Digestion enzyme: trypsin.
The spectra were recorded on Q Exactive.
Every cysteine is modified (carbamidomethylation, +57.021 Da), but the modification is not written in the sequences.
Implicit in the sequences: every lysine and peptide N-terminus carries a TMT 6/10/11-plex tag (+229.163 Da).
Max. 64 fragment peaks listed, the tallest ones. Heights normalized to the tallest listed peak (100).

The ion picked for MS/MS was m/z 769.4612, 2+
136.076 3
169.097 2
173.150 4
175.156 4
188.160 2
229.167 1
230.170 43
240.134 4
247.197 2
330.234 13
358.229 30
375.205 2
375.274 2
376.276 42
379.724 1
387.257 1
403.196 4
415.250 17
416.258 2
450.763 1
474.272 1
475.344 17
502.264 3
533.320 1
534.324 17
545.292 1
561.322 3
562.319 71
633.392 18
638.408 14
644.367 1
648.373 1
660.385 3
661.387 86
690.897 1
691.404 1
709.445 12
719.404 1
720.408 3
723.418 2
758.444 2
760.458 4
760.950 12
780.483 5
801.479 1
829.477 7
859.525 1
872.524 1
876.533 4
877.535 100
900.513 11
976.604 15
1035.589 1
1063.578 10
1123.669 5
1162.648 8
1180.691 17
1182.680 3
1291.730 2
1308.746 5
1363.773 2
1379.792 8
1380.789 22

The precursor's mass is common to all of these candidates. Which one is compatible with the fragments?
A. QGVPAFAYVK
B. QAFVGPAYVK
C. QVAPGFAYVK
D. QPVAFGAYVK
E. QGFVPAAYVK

Best fit: E

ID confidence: almost certain
Peak annotations: 877.535 -> y6; 661.387 -> b4; 562.319 -> b3; 230.170 -> intact tag; 376.276 -> y1; 358.229 -> b1; 633.392 -> a4; 1180.691 -> y9; 475.344 -> y2; 534.324 -> a3; 415.250 -> b2; 976.604 -> y7; 638.408 -> y3; 330.234 -> a1; 709.445 -> y4; 760.950 -> parent-NH3²⁺; 900.513 -> b7; 1063.578 -> b8; 1162.648 -> b9; 829.477 -> b6; 780.483 -> y5; 1123.669 -> y8; 760.458 -> parent-H2O²⁺; 403.196 -> int. PAAY; 240.134 -> int. PAA; 136.076 -> immonium Y; 502.264 -> int. PAAYV; 169.097 -> int. PA; 758.444 -> b5; 801.479 -> a6; 387.257 -> a2; 1035.589 -> a8; 644.367 -> b4-NH3; 545.292 -> b3-NH3; 872.524 -> a7